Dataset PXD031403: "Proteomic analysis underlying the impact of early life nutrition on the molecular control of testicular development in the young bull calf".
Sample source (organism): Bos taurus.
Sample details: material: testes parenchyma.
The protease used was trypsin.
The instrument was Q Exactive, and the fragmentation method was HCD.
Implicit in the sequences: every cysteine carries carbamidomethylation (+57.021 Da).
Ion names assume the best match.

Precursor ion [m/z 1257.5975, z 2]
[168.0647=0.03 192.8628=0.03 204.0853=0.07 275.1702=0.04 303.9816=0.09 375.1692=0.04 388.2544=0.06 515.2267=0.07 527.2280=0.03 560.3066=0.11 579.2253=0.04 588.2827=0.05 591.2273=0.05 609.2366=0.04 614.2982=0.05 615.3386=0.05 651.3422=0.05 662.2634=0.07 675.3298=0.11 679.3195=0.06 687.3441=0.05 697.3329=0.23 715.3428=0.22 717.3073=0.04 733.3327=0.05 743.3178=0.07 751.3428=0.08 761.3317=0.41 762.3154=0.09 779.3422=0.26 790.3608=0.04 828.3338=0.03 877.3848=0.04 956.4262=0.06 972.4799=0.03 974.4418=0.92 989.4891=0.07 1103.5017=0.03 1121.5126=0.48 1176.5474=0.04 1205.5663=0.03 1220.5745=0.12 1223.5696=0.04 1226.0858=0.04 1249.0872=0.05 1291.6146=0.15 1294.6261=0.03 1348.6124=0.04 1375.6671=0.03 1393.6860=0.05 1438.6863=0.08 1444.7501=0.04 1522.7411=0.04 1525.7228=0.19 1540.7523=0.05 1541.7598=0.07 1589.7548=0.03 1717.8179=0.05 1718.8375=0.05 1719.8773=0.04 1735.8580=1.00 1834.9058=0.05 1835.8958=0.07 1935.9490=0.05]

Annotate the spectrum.
275.1702 y2 +QK; 388.2544 y3 +L; 560.3066 y5 +GD; 675.3298 y6 +D; 790.3608 y7 +D; 877.3848 y8 +S; 974.4418 y9 +P; 1121.5126 y10 +F; 1220.5745 y11 +V; 1291.6146 y12 +A; 1438.6863 y13 +F; 1525.7228 y14 +S; 1735.8580 y16 +PI; 1834.9058 y17 +V; 1935.9490 y18 +T; 375.1692 b4; 579.2253 b6 +GM(+15.99); 779.3422 b8 +TV; 989.4891 b10 +PI; 1223.5696 b12 +SF; 1294.6261 b13 +A; 1393.6860 b14 +V; 1540.7523 b15 +F; 956.4262 y9-H2O; 1103.5017 y10-H2O; 1717.8179 y16-H2O; 1718.8375 y16-NH3; 515.2267 b6-CH4SO; 662.2634 b7-H2O; 715.3428 b8-CH4SO; 761.3317 b8-H2O; 1205.5663 b12-H2O; 1375.6671 b14-H2O; 1522.7411 b15-H2O; 751.3428 a8; 1249.0872 prec-NH3++; 1541.7598 b15 isotope; 1835.8958 y17 isotope

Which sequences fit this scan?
{"GLGM(+15.99)GM(+15.99)TVPISFAVFPSDDGDLQK": "99%"}

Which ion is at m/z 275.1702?
m/z 275.1702 is assigned as y2, that is, the last 2 residues (QK), charge 1+.

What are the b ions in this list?
b4, b6, b8, b10, b12, b13, b14 and b15.